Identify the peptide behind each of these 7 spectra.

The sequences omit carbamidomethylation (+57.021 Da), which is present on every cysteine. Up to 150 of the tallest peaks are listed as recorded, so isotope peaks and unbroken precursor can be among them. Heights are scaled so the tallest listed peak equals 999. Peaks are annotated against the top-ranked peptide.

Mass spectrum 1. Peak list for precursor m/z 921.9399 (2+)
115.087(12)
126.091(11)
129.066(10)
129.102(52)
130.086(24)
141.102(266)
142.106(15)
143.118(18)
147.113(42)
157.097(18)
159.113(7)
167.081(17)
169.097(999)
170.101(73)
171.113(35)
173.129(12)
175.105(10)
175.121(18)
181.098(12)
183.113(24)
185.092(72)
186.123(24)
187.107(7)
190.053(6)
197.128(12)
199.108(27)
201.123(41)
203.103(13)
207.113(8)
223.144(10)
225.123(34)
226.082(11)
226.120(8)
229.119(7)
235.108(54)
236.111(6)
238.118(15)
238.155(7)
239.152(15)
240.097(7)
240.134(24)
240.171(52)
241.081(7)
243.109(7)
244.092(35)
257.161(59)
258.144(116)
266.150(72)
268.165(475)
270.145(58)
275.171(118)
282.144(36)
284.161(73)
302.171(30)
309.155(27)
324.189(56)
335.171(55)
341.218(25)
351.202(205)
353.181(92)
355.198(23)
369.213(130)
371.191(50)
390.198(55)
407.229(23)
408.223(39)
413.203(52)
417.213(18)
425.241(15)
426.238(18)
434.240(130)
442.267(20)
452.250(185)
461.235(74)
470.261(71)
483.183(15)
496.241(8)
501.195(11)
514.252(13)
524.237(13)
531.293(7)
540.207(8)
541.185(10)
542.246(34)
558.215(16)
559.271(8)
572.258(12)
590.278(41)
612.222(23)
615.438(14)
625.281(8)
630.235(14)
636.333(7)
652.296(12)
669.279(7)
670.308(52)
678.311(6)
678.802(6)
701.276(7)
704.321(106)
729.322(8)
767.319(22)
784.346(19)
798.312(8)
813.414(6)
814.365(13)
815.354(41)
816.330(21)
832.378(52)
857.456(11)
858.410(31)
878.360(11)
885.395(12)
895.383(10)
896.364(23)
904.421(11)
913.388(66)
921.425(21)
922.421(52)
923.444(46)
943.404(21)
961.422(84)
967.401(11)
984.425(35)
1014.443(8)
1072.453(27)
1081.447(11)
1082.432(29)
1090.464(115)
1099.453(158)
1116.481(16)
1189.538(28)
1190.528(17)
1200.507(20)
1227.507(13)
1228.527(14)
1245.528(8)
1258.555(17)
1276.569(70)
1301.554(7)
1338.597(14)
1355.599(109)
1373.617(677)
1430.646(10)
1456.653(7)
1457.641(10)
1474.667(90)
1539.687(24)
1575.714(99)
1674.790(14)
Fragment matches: 147.113 (y1), 275.171 (y2), 390.198 (y3), 461.235 (y4), 590.278 (y5), 704.321 (y6), 832.378 (y7), 961.422 (y8), 1090.464 (y9), 1189.538 (y10), 1276.569 (y11), 1373.617 (y12), 1474.667 (y13), 1575.714 (y14), 1674.790 (y15), 169.097 (b2), 268.165 (b3), 369.213 (b4), 470.261 (b5), 129.102 (y1-H2O), 130.086 (y1-NH3), 257.161 (y2-H2O), 258.144 (y2-NH3), 814.365 (y7-H2O), 815.354 (y7-NH3), 943.404 (y8-H2O), 1072.453 (y9-H2O), 1258.555 (y11-H2O), 1355.599 (y12-H2O), 678.311 (y12-H2O++), 678.802 (y12-NH3++), 1456.653 (y13-H2O), 1457.641 (y13-NH3), 729.322 (y13-NH3++), 351.202 (b4-H2O), 452.250 (b5-H2O), 636.333 (b7-H2O), 141.102 (a2), 240.171 (a3), 341.218 (a4), 442.267 (a5), 143.118 (internal AV-CO), 157.097 (internal PS-CO), 159.113 (internal SV-CO), 167.081 (internal PS-H2O), 171.113 (internal AV), 173.129 (internal VT-CO), 181.098 (internal TP-H2O), 183.113 (internal VT-H2O), 185.092 (internal PS), 187.107 (internal SV), 199.108 (internal TP), 201.123 (internal VT), 203.103 (internal TT), 226.082 (internal NE-H2O), 229.119 (internal VE), 243.109 (internal QN), 244.092 (internal NE), 266.150 (internal PSV-H2O), 284.161 (internal PSV), 302.171 (internal VTT), 413.203 (internal PSVE), 501.195 (internal EEQN), 542.246 (internal PSVEE), 670.308 (internal PSVEEQ), 142.106 (a2 isotope), 170.101 (b2 isotope)
Possible peptides: {"PAVTTPSVEEQNEADQK": "99%"}

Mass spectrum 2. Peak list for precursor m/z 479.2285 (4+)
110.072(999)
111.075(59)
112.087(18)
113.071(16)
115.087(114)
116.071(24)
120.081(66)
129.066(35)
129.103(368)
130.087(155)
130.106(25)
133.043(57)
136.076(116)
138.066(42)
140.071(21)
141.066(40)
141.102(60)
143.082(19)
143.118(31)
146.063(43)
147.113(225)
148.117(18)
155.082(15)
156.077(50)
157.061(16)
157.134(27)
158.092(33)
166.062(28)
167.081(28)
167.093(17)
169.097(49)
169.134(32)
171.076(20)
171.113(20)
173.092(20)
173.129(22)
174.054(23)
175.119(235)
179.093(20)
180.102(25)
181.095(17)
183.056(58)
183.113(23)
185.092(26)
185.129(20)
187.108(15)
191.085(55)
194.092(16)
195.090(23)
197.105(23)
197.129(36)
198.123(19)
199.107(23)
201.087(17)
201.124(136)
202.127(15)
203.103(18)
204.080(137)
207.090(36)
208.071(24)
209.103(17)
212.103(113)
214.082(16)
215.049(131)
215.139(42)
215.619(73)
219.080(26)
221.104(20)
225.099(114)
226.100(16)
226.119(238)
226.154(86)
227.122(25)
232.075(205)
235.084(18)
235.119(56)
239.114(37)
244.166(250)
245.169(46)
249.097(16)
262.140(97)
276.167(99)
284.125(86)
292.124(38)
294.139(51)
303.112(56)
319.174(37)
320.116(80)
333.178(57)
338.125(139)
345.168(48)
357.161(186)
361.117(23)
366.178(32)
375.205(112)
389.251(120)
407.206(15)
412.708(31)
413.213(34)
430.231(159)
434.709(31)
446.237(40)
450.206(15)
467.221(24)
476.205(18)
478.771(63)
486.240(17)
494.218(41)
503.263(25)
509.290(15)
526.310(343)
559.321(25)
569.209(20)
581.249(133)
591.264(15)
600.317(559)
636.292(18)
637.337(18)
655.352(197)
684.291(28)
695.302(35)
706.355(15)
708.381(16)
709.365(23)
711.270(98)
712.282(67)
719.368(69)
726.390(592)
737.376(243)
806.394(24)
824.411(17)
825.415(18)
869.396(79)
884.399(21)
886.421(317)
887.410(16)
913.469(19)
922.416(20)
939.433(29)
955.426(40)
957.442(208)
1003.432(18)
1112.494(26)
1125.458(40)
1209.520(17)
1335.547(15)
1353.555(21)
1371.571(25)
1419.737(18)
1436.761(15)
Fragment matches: 147.113 (y1), 262.140 (y2), 333.178 (y3), 167.093 (y3++), 430.231 (y4), 215.619 (y4++), 366.178 (b3), 467.221 (b4), 1003.432 (b8), 1371.571 (b12), 884.399 (b16++), 129.103 (y1-H2O), 130.087 (y1-NH3), 1209.520 (b10-H2O), 1353.555 (b12-H2O), 201.124 (a2), 284.125 (internal PAD), 110.072 (immonium H), 120.081 (immonium F), 111.075 (immonium H isotope), 130.106 (y1-H2O isotope), 148.117 (y1 isotope), 202.127 (a2 isotope)
Possible peptides: {"DIHTHHFDHSSGIPADK": "90%"}

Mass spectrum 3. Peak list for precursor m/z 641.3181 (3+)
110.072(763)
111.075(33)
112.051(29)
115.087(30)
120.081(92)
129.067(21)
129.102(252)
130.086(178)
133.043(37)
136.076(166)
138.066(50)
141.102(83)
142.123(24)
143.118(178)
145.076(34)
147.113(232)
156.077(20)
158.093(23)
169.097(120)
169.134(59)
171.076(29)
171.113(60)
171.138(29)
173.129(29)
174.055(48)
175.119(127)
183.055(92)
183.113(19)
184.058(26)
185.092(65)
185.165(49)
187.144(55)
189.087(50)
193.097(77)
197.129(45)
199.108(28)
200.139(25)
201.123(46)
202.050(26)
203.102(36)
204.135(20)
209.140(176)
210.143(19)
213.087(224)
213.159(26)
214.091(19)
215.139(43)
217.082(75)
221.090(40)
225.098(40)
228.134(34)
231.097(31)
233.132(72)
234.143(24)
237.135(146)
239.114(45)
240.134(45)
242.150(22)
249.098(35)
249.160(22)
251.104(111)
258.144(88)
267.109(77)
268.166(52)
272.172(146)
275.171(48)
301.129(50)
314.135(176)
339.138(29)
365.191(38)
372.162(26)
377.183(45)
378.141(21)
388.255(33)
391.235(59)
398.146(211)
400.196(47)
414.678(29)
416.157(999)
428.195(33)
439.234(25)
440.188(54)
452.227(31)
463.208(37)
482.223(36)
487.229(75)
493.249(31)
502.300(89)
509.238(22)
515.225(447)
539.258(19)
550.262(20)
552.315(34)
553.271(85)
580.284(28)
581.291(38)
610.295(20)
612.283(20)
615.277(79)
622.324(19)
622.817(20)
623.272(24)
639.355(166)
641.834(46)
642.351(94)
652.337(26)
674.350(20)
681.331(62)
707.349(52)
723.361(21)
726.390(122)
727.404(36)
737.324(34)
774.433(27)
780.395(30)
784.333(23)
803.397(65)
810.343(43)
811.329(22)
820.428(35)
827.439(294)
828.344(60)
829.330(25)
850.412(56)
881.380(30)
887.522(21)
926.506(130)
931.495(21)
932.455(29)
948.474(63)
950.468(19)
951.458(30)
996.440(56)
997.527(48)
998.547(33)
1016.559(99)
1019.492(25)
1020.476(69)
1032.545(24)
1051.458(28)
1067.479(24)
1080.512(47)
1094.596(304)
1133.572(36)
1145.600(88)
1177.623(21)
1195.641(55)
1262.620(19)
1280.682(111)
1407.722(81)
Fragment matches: 147.113 (y1), 275.171 (y2), 388.255 (y3), 502.300 (y4), 639.355 (y5), 726.390 (y6), 827.439 (y7), 926.506 (y8), 1094.596 (y10), 1195.641 (y11), 1407.722 (y13), 416.157 (b3), 515.225 (b4), 612.283 (b5), 828.344 (b7), 414.678 (b7++), 463.208 (b8++), 996.440 (b9), 129.102 (y1-H2O), 130.086 (y1-NH3), 258.144 (y2-NH3), 622.324 (y5-NH3), 1177.623 (y11-H2O), 398.146 (b3-H2O), 810.343 (b7-H2O), 539.258 (b10-H2O++), 251.104 (a2), 487.229 (a4), 141.102 (internal PA-CO), 143.118 (internal AV-CO), 169.097 (internal PA), 169.134 (internal VP-CO), 171.076 (internal TS-H2O), 171.113 (internal AV), 173.129 (internal VT-CO), 183.113 (internal VT-H2O), 185.092 (internal PD-CO), 189.087 (internal TS), 197.129 (internal VP), 199.108 (internal TP), 200.139 (internal NL-CO), 201.123 (internal VT), 209.140 (internal HV-CO), 213.087 (internal PD), 217.082 (internal DT), 225.098 (internal SH), 228.134 (internal NL), 237.135 (internal HV), 242.150 (internal LQ), 268.166 (internal PAV), 301.129 (internal YH), 314.135 (internal PDT), 365.191 (internal HNL), 400.196 (internal YHV), 440.188 (internal TSHN), 452.227 (internal SHNL), 482.223 (internal PDTPA), 493.249 (internal HNLQ), 581.291 (internal PDTPAV), 110.072 (immonium H), 136.076 (immonium Y), 111.075 (immonium H isotope), 210.143 (internal HV-CO isotope), 214.091 (internal PD isotope)
Possible peptides: {"DYHVPDTPAVTSHNLQK": "99%"}

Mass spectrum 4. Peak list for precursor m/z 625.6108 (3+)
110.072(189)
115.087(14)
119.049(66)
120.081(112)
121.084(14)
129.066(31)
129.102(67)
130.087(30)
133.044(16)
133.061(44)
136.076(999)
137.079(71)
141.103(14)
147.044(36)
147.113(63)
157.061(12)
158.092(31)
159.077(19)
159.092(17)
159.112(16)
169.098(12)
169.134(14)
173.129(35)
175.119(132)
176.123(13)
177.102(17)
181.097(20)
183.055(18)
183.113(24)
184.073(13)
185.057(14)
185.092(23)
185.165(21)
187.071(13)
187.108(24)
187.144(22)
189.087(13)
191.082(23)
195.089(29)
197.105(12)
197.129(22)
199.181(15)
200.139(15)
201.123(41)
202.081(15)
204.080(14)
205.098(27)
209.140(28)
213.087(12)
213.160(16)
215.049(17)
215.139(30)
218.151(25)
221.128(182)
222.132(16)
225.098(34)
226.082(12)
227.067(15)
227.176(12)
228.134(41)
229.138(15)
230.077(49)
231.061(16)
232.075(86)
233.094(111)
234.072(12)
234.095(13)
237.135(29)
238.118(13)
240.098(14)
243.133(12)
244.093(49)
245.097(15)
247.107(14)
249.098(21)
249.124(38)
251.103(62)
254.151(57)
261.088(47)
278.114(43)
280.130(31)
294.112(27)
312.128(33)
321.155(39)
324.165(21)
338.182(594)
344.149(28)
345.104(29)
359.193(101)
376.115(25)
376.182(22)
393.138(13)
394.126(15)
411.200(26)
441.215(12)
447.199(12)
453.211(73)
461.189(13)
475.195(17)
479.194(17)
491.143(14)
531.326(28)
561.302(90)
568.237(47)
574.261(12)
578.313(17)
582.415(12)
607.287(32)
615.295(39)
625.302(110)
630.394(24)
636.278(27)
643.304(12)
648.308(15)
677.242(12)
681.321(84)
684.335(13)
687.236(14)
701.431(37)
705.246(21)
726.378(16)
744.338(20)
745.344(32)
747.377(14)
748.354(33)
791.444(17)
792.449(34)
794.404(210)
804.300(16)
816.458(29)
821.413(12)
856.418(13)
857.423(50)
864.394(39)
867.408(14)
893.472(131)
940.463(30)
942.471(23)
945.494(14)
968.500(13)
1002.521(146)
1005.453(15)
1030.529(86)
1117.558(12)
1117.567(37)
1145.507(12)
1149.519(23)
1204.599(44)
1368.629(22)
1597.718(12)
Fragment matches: 175.119 (y1), 338.182 (y2), 453.211 (y3), 568.237 (y4), 681.321 (y5), 794.404 (y6), 893.472 (y7), 1030.529 (y8), 1117.567 (y9), 1204.599 (y10), 684.335 (y11++), 1597.718 (y13), 278.114 (b2), 393.138 (b3), 158.092 (y1-NH3), 321.155 (y2-NH3), 261.088 (b2-NH3), 376.115 (b3-NH3), 491.143 (b4-NH3), 185.165 (internal VL-CO), 197.105 (internal SH-CO), 199.181 (internal LI-CO), 202.081 (internal ND-CO), 209.140 (internal HV-CO), 213.160 (internal VL), 225.098 (internal SH), 227.176 (internal LI), 230.077 (internal ND), 231.061 (internal DD), 233.094 (internal YS-H2O), 237.135 (internal HV), 251.103 (internal YS), 312.128 (internal SSH), 324.165 (internal SHV), 345.104 (internal NDD), 394.126 (internal DDY), 411.200 (internal SSHV), 475.195 (internal YSSH), 110.072 (immonium H), 136.076 (immonium Y), 137.079 (immonium Y isotope), 176.123 (y1 isotope), 234.095 (internal YS-H2O isotope)
Possible peptides: {"YNDDYSSHVLIDDYR": "99%"}

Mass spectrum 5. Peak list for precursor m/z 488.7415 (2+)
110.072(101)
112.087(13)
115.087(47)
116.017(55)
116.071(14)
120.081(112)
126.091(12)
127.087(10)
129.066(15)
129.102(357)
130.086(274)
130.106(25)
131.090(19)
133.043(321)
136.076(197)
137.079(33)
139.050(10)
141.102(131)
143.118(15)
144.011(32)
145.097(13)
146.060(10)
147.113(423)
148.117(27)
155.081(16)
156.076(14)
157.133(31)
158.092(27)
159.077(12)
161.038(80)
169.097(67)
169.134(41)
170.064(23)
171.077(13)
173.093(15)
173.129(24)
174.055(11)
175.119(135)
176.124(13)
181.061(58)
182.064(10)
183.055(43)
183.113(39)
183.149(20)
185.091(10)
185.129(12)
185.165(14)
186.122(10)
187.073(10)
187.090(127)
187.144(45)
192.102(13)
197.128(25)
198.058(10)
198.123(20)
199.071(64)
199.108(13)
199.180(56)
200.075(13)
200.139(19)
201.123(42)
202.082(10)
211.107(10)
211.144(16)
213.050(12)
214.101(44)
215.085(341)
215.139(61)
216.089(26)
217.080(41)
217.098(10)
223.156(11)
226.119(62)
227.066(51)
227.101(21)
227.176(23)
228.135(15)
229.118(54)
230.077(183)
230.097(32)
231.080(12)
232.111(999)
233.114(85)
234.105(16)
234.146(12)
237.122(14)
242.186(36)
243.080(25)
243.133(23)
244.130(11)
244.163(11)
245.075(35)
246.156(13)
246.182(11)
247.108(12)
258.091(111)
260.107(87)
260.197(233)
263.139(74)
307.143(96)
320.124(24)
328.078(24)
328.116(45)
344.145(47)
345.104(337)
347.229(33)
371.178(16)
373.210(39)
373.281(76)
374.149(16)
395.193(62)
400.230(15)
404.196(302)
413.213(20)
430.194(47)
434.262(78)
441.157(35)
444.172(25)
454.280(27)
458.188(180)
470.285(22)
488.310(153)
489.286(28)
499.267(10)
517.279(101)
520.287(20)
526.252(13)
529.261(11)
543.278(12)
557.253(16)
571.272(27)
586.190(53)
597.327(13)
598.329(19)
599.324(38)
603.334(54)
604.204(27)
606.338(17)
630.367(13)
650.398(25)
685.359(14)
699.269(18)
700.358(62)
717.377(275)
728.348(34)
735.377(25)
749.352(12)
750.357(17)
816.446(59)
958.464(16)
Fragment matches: 147.113 (y1), 260.197 (y2), 373.281 (y3), 603.334 (y5), 717.377 (y6), 816.446 (y7), 260.107 (b2), 374.149 (b3), 604.204 (b5), 129.102 (y1-H2O), 130.086 (y1-NH3), 242.186 (y2-H2O), 700.358 (y6-NH3), 586.190 (b5-H2O), 133.043 (a1), 232.111 (a2), 344.145 (internal DDL), 345.104 (internal NDD), 444.172 (internal VNDD), 458.188 (internal NDDL), 130.106 (y1-H2O isotope), 131.090 (y1-NH3 isotope), 148.117 (y1 isotope), 233.114 (a2 isotope)
Possible peptides: {"CVNDDLLK": "99%"}

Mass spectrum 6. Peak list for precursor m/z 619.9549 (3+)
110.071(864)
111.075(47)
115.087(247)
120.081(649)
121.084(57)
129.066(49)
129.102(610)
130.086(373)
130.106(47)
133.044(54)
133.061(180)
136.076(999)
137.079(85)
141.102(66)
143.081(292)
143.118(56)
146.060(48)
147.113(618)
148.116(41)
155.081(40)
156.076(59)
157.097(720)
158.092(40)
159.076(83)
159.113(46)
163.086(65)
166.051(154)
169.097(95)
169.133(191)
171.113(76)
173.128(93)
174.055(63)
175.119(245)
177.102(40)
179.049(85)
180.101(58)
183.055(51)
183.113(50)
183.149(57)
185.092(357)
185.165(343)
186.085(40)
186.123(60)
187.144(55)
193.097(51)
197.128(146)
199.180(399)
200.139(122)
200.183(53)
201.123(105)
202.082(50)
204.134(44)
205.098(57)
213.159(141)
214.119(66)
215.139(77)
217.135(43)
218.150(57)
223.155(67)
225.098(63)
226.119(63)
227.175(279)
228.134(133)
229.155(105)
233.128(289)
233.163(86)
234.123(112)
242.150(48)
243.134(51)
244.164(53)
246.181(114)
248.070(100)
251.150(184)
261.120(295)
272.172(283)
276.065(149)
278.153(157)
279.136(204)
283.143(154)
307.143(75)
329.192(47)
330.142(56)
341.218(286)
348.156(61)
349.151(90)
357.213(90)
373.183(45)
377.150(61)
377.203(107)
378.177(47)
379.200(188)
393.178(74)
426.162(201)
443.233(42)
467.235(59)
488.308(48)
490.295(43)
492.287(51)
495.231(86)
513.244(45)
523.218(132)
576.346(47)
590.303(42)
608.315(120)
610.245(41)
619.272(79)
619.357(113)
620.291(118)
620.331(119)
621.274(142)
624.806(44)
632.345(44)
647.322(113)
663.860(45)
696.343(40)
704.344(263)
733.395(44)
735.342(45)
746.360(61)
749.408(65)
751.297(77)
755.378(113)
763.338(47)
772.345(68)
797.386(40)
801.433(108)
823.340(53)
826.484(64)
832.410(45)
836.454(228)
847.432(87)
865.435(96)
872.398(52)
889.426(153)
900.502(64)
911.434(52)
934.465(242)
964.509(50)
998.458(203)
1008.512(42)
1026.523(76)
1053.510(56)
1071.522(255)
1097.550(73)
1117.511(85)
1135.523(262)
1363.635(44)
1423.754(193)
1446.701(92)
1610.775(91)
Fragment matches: 147.113 (y1), 278.153 (y2), 379.200 (y3), 492.287 (y4), 696.343 (y6), 797.386 (y7), 911.434 (y8), 998.458 (y9), 1135.523 (y10), 624.806 (y11++), 1363.635 (y12), 185.092 (b2), 348.156 (b3), 610.245 (b5), 129.102 (y1-H2O), 130.086 (y1-NH3), 632.345 (y6-CH4SO), 733.395 (y7-CH4SO), 847.432 (y8-CH4SO), 934.465 (y9-CH4SO), 1071.522 (y10-CH4SO), 1117.511 (y10-H2O), 1446.701 (y13-CH4SO), 330.142 (b3-H2O), 157.097 (a2), 426.162 (internal YFD), 513.244 (internal FDIH), 523.218 (internal PYFD), 110.071 (immonium H), 120.081 (immonium F), 136.076 (immonium Y), 111.075 (immonium H isotope), 121.084 (immonium F isotope), 130.106 (y1-H2O isotope), 137.079 (immonium Y isotope), 148.116 (y1 isotope)
Possible peptides: {"SPYFDIHSNTGM(ox)ITMK": "99%"}

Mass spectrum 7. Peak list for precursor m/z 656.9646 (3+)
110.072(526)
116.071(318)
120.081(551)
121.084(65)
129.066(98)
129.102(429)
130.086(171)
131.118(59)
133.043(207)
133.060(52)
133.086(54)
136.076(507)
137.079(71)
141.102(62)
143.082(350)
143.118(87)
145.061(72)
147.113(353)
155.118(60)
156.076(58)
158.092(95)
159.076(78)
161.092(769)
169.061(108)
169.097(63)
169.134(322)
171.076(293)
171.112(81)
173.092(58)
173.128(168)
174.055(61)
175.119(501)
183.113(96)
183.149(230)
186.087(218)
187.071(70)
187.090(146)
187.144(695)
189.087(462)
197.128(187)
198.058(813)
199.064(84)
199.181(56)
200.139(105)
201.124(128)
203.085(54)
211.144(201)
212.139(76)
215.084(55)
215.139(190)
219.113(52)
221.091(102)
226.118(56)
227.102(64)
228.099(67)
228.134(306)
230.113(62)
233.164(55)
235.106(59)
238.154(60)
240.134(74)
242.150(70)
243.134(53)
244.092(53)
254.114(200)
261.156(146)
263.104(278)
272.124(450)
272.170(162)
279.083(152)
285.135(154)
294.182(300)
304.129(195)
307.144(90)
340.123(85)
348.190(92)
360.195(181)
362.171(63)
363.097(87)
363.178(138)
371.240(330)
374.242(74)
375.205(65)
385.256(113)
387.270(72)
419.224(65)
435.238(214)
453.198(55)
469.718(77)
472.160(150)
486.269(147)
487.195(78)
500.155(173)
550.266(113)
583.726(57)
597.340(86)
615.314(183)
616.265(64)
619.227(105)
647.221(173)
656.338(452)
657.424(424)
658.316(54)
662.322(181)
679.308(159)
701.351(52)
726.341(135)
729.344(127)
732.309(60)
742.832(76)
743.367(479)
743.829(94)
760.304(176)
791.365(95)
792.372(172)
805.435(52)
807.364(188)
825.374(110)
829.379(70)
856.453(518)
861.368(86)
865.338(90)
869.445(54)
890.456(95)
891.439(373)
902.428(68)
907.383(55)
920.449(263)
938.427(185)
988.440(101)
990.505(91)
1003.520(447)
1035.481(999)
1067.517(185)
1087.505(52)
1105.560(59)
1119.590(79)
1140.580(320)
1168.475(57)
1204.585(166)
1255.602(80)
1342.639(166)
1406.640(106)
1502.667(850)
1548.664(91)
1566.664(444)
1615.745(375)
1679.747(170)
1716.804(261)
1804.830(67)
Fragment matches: 175.119 (y1), 435.238 (y3), 550.266 (y4), 679.308 (y5), 807.364 (y6), 920.449 (y7), 1067.517 (y8), 1204.585 (y9), 1406.640 (y11), 1566.664 (y12), 1679.747 (y13), 189.087 (b2), 158.092 (y1-NH3), 371.240 (y3-CH4SO), 486.269 (y4-CH4SO), 615.314 (y5-CH4SO), 743.367 (y6-CH4SO), 856.453 (y7-CH4SO), 1003.520 (y8-CH4SO), 1140.580 (y9-CH4SO), 1255.602 (y10-CH4SO), 1342.639 (y11-CH4SO), 1502.667 (y12-CH4SO), 1548.664 (y12-H2O), 1615.745 (y13-CH4SO), 1716.804 (y14-CH4SO), 171.076 (b2-H2O), 272.124 (b3-H2O), 161.092 (a2), 340.123 (internal SDH), 363.097 (internal CSD), 487.195 (internal SDHF), 500.155 (internal CSDH), 110.072 (immonium H), 120.081 (immonium F), 133.043 (immonium C(cam)), 121.084 (immonium F isotope)
Possible peptides: {"TSTICSDHFIQEDIM(ox)R": "99%"}

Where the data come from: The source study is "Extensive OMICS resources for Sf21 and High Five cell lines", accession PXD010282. Species listed for the study: Spodoptera frugiperda and Trichoplusia ni. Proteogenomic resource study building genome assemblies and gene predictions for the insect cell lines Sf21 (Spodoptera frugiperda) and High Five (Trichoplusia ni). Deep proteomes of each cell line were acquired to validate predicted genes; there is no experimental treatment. enzyme=trypsin. Fragments with a clear isotope pattern were recalculated as singly charged ions.